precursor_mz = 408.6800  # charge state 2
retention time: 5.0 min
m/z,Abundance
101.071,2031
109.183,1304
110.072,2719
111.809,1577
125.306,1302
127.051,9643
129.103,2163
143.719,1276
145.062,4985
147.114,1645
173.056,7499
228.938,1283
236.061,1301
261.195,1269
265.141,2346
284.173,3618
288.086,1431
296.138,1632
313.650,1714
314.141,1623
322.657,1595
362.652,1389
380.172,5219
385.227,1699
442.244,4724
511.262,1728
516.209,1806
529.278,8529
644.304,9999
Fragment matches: 110.072 (immonium H) | 129.103 (y1-H2O) | 145.062 (a2) | 147.114 (y1) | 173.056 (b2) | 265.141 (y5²⁺) | 284.173 (y2) | 288.086 (b3) | 296.138 (int. GTH) | 313.650 (y6-H2O²⁺) | 314.141 (y6-NH3²⁺) | 322.657 (y6²⁺) | 380.172 (y7²⁺) | 385.227 (y3) | 442.244 (y4) | 511.262 (y5-H2O) | 529.278 (y5) | 644.304 (y6)
Hits: {"GDDSGTHK": "very high, 99%"}
Calculated monoisotopic mass: 815.3410 Da; Error: +5.5 ppm; Precursor neutral mass: 815.345 Da; Residues whose order the peaks leave open: none

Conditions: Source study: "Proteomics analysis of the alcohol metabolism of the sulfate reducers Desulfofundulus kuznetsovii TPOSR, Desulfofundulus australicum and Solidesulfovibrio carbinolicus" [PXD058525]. Experimental condition: material: cells; genotype: wild type; treatment: electron donor: methanol; dose: 20 mM; medium: sulfate basal medium with cobalt and vitamin B12; time: mid-exponential phase. Protease for the digest: trypsin. For these measurements the instrument was Orbitrap Exploris 480 and fragmentation was done by HCD.